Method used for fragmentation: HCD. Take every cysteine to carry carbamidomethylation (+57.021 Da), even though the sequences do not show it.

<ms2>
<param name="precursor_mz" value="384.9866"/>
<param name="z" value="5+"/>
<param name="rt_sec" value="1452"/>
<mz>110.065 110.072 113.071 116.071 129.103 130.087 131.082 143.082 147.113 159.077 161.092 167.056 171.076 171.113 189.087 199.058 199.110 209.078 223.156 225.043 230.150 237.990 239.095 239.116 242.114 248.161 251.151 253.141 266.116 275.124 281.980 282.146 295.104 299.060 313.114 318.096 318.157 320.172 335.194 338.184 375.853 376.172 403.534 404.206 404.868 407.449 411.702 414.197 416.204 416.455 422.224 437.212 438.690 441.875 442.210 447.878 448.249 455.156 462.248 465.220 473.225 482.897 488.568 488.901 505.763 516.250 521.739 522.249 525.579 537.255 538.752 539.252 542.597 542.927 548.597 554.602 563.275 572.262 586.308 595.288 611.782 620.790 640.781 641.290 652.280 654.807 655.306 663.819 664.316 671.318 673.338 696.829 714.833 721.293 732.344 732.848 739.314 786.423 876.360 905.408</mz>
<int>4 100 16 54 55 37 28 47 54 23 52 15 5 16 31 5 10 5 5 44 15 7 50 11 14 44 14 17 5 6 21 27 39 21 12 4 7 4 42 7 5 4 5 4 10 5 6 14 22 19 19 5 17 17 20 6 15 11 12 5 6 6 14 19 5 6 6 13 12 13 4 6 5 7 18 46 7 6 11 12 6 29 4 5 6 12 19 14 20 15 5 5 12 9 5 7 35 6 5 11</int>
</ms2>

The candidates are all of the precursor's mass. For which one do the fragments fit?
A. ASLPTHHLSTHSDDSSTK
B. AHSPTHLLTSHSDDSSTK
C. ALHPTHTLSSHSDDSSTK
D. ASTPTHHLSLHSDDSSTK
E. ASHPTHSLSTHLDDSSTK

Candidate D, ASTPTHHLSLHSDDSSTK. Matched b and y ions: 10 for A, 11 for B, 10 for C, 16 for D and 9 for E.

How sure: firm
Annotated peaks:
- 110.072: imm(H)
- 129.103: y1-H2O
- 116.071: y2-NH3²⁺
- 147.113: y1
- 554.602: y15³⁺
- 248.161: y2
- 335.194: y3
- 130.087: y1-NH3
- 739.314: y7
- 131.082: a2
- 159.077: b2
- 664.316: y12²⁺+i
- 422.224: y4
- 488.901: y13³⁺+i
- 655.306: y12-NH3²⁺
- 438.690: y8²⁺
- 230.150: y2-H2O
- 242.114: b3-H2O
- 663.819: y12²⁺
- 488.568: y13³⁺
- 522.249: y14³⁺
- 537.255: y5
- 595.288: b6
- 455.156: internal HSDD
- 586.308: internal PTHHL
- 338.184: internal HLS
- 473.225: internal PTHH
- 652.280: y6
- 539.252: y10²⁺+i
- 732.344: b7
- 437.212: internal TPTH
- 376.172: internal THH
- 320.172: internal HLS-H2O
- 538.752: y10²⁺
- 318.096: internal SDD